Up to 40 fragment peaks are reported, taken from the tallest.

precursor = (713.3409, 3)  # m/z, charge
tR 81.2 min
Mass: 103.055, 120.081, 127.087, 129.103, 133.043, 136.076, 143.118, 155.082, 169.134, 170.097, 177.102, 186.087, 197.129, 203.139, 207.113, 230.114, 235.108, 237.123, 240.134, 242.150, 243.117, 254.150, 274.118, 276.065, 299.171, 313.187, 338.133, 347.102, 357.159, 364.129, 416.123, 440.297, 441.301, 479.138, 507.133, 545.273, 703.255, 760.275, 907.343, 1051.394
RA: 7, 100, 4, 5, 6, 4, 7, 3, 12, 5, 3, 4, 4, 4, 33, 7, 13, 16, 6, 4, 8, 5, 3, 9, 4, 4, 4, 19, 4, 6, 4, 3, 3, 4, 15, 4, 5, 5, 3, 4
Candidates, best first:
  C(cam)DAC(cam)PVGFSGPVLQGVGISFA - probable
Mods: carbamidomethylation on C1 and carbamidomethylation on C4
Formula: C94H144N24O29S2
Calculated monoisotopic mass: 2136.9972 Da
Backbone bonds with an ion: 8 of 20
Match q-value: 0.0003
Protein's organism: Equus caballus
Interpreted peaks:
imm F 120.08
internal FS-28 207.11
b3 347.10
y2 237.12
b4 507.13
internal FS 235.11
internal PV-28 169.13
b2 276.07
a1 133.04
b7 760.28
b6 703.26
internal PVG 254.15
a4 479.14
internal LQG 299.17
internal C(cam)PV 357.16
internal PVGFSG 545.27
internal PV 197.13
b10 1051.39
internal GP-28 127.09
internal QG 186.09
internal LQ 242.15
b8 907.34
internal GP 155.08

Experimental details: Taxonomy: Equus caballus. Conditions of this sample: material: synovial fluid; extract: ProteoMiner depleted. The enzyme used for digestion was trypsin. The instrument was Q Exactive.